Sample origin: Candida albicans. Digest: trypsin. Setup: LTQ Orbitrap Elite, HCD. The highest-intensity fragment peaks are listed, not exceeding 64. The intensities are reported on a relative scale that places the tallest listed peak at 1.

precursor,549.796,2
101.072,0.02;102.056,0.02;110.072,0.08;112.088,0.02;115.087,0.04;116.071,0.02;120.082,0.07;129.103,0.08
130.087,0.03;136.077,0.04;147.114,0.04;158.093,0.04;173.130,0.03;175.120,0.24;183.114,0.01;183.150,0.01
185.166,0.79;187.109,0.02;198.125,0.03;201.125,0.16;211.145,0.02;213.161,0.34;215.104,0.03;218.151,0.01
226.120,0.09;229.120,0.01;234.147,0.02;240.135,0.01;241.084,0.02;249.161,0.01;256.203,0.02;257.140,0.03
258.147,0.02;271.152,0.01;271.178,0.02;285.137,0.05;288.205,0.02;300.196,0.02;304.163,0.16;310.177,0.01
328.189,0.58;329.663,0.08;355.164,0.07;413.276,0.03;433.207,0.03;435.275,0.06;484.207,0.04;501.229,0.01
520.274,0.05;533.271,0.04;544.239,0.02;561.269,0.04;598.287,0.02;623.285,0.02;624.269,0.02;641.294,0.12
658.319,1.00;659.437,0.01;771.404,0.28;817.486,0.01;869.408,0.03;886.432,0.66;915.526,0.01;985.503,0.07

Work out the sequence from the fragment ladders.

Precursor (2+) at m/z 549.796: neutral mass 1097.577 Da.

Here is the y series, read from the C-terminus and starting from water plus a proton (19.018):
y1 175.120: +156.102 = R
y2 304.163: +129.043 = E
y3 433.207: +129.044 = E
y4 561.269: +128.062 = Q
y5 658.319: +97.050 = P
y6 771.404: +113.085 = L/I
y7 886.432: +115.028 = D
y8 985.503: +99.071 = V
Remaining mass between the last y ion and MH+: 113.08 = L/I

Beginning at a proton (1.007), read the b ions from the N-terminus:
b2 213.161: +212.154 = tentatively L/I + V, order unknown
b3 328.189: +115.028 = D

The matching sequence is LVDIPQEER, which has a calculated mass of 1097.572 Da. The masses do not tell L from I, so that choice is not read from the ladders.

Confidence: very high
Ion assignments:
101.072: imm Q
102.056: imm E
112.088: imm R-NH3
158.093: y1-NH3
175.120: y1
183.150: internal IP-CO
185.166: a2
187.109: internal VD-CO
198.125: internal PQ-CO
201.125: internal DI-CO
211.145: internal IP
213.161: b2
215.104: internal VD
226.120: internal PQ
229.120: internal DI
300.196: a3
304.163: y2
310.177: b3-H2O
328.189: b3
329.663: y5++
355.164: internal PQE
433.207: y3
484.207: internal PQEE
544.239: y4-NH3
561.269: y4
641.294: y5-NH3
658.319: y5
771.404: y6
869.408: y7-NH3
886.432: y7
985.503: y8